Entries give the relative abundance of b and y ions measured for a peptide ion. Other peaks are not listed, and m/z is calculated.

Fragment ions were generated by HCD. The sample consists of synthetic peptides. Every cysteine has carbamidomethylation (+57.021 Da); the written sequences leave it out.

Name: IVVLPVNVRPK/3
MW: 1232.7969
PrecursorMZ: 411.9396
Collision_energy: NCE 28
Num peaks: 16
147.113 30 y1
213.160 270 b2
244.166 20 y2
312.228 70 b3
400.267 50 y3
405.253 999 y7++
425.312 30 b4
461.795 230 y8++
499.335 70 y4
511.329 100 y9++
522.365 20 b5
560.864 60 y10++
613.378 270 y5
712.446 60 y6
809.499 420 y7
922.583 30 y8

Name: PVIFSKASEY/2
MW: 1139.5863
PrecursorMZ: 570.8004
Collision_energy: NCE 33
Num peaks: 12
182.081 370 y1
197.128 999 b2
310.213 180 b3
457.281 40 b4
469.193 20 y4
597.288 180 y5
684.320 310 y6
743.445 20 b7
831.388 410 y7
944.472 450 y8
959.520 40 b9
1043.541 80 y9

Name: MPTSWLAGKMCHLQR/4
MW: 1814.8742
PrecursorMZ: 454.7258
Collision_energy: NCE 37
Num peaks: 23
175.119 569 y1
229.101 30 b2
277.164 100 y4++
303.178 320 y2
330.148 40 b3
405.215 20 y10+++
416.262 390 y3
417.180 30 b4
422.699 140 y6++
486.747 230 y7++
515.258 490 y8++
550.776 869 y9++
553.320 480 y4
607.318 380 y10++
700.358 80 y11++
713.351 839 y5
743.874 90 y12++
794.398 80 y13++
844.402 999 b8
972.487 80 y7
1029.508 440 y8
1100.545 480 y9
1213.629 150 y10

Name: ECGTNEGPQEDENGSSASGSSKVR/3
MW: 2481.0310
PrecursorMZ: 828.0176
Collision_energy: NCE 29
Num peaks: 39
175.119 90 y1
274.187 40 y2
290.081 160 b2
317.188 20 y6++
347.102 40 b3
360.704 60 y7++
396.222 50 y8++
402.282 30 y3
439.738 70 y9++
448.150 40 b4
483.254 40 y10++
489.314 40 y4
511.765 60 y11++
562.193 30 b5
568.786 60 y12++
576.346 30 y5
690.821 140 y14++
691.235 30 b6
720.400 250 y7
748.257 20 b7
755.342 120 y15++
791.437 140 y8
819.372 50 y16++
867.898 539 y17++
878.469 200 y9
896.409 999 y18++
960.930 240 y19++
965.501 80 y10
973.368 20 b9
1017.952 260 y20++
1022.523 170 y11
1068.475 70 y21++
1096.986 290 y22++
1102.411 20 b10
1136.565 120 y12
1265.608 70 y13
1380.635 80 y14
1509.678 50 y15
1637.736 10 y16

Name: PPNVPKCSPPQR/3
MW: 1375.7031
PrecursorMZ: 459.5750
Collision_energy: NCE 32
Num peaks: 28
175.119 140 y1
195.113 40 b2
200.619 30 y3++
249.145 330 y4++
303.178 30 y2
309.156 130 b3
317.190 20 b6++
372.677 40 y6++
397.205 80 b7++
400.230 440 y3
408.224 480 b4
436.724 40 y7++
440.721 90 b8++
485.250 320 y8++
489.247 30 b9++
497.283 999 y4
505.277 80 b5
534.785 80 y9++
584.315 649 y5
591.806 60 y10++
633.372 180 b6
640.332 390 y11++
744.346 450 y6
872.441 60 y7
880.435 20 b8
969.493 500 y8
1068.562 30 y9
1182.605 10 y10

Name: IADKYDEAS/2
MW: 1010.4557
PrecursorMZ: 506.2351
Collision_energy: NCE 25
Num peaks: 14
106.050 689 y1
177.087 330 y2
185.128 719 b2
300.155 60 b3
418.195 350 b7++
428.250 30 b4
453.714 589 b8++
591.314 30 b5
706.341 120 b6
712.315 60 y6
827.342 999 y7
835.383 889 b7
898.379 869 y8
906.420 799 b8

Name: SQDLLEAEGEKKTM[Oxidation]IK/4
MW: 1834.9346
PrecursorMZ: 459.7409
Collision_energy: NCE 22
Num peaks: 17
216.098 315 b2
331.125 158 b3
382.739 53 y6++
384.209 210 y10+++
427.224 105 y11+++
444.209 421 b4
464.918 210 y12+++
475.771 263 y8++
502.613 105 y13+++
540.292 315 y9++
540.955 683 y14+++
557.293 210 b5
575.810 999 y10++
583.641 53 y15+++
640.332 946 y11++
686.336 105 b6
696.874 473 y12++

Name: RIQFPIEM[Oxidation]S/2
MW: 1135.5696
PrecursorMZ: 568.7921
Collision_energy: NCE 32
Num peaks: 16
106.050 30 y1
253.085 340 y2
270.192 40 b2
273.163 30 b4++
321.690 200 b5++
378.232 10 b6++
382.128 90 y3
398.251 290 b3
442.753 30 b7++
545.319 999 b4
592.265 150 y5
642.372 60 b5
739.333 30 y6
755.456 789 b6
884.499 899 b7
1031.534 10 b8